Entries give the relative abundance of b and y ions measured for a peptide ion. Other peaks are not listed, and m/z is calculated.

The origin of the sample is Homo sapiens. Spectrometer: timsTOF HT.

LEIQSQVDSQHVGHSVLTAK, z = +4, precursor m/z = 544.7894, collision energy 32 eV
243.134 <716> "b2"
524.799 <999> "y10^2+"
618.382 <716> "y6"
689.857 <775> "y13^2+"
812.462 <611> "y8"
846.937 <522> "y16^2+"
1048.590 <552> "y10"

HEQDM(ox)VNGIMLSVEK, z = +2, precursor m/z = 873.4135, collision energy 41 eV
267.109 <999> "b2"
276.155 <833> "y2"
375.224 <468> "y3"
462.256 <978> "y4"
510.194 <562> "b4"
575.340 <801> "y5"
657.230 <458> "b5"
706.380 <541> "y6"
756.298 <281> "b6"
870.341 <343> "b7"
876.486 <541> "y8"
990.529 <270> "y9"
1040.447 <270> "b9"
1470.672 <416> "b13"
1479.718 <323> "y13"

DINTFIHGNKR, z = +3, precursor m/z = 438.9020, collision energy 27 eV
306.172 <843> "y5^2+"
343.161 <225> "b3"
436.248 <443> "y7^2+"
474.278 <524> "y4"
486.772 <999> "y8^2+"
543.794 <431> "y9^2+"
611.337 <924> "y5"
724.421 <425> "y6"
871.490 <269> "y7"

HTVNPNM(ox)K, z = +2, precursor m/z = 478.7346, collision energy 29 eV
294.148 <999> "y2"
338.182 <860> "b3"
505.244 <830> "y4"
549.278 <799> "b5"
663.321 <630> "b6"
819.403 <676> "y7"

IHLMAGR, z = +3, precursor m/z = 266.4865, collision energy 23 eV
232.140 <400> "y2"
251.150 <799> "b2"
303.178 <999> "y3"
364.234 <514> "b3"
434.218 <571> "y4"
547.302 <592> "y5"

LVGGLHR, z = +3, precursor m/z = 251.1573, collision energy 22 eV
270.156 <317> "y5^2+"
312.178 <458> "y2"
425.262 <173> "y3"
482.283 <505> "y4"
539.305 <999> "y5"

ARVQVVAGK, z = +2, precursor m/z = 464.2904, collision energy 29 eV
275.171 <471> "y3"
374.240 <274> "y4"
455.272 <422> "b4"
473.308 <570> "y5"
554.341 <788> "b5"
653.409 <689> "b6"
700.435 <999> "y7"
724.446 <373> "b7"
781.468 <408> "b8"